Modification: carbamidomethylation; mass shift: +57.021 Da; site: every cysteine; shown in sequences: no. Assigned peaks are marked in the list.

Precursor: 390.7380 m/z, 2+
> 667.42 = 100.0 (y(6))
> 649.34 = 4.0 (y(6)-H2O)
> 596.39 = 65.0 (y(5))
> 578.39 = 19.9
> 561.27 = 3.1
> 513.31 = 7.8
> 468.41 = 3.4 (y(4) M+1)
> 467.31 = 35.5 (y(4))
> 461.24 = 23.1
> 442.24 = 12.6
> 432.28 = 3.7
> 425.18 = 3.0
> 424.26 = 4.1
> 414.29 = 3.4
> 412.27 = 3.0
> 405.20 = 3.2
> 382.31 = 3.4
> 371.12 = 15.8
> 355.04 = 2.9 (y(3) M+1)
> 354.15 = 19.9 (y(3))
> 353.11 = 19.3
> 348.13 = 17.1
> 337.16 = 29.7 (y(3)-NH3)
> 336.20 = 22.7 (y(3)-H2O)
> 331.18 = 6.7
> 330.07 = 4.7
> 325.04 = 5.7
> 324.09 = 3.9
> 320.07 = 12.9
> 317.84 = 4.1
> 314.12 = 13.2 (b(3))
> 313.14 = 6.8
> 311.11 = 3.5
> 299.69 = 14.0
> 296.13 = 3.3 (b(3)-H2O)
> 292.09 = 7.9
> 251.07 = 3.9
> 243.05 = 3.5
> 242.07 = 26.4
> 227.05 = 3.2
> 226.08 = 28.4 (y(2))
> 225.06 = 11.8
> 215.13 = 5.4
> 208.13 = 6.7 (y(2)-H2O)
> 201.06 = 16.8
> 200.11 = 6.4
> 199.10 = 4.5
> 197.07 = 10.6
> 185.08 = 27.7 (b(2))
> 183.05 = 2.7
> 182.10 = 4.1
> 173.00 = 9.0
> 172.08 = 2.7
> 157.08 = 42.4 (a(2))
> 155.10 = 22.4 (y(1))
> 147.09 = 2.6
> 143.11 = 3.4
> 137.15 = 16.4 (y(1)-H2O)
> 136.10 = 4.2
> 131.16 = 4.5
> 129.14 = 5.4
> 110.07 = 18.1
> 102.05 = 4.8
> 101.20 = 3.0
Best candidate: LAELQAK(+8)
Confidence in the match: 0.99
PTMs: a heavy SILAC label on K7; Chemical formula: C28[13C]6H61N7[15N]2O11; Monoisotopic mass: 779.4633 Da; Intensity explained: 55%; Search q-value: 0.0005

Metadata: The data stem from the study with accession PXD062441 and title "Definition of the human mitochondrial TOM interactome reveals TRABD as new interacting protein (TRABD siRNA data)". Taxonomy: Homo sapiens. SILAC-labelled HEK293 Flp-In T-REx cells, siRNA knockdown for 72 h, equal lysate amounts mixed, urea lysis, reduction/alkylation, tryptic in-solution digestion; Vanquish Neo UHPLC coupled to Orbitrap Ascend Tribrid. Sample conditions: strain: HEK293 Flp-In T-REx; material: whole cell lysate; medium: SILAC DMEM high glucose with 10% dialyzed FBS; time: 72 h after siRNA transfection; silac mix: TRABD siRNA versus non-targeting siRNA. The digest was prepared with trypsin. Fragmentation: HCD; instrument: Orbitrap Ascend. Fragment tolerance: 0.5 m/z.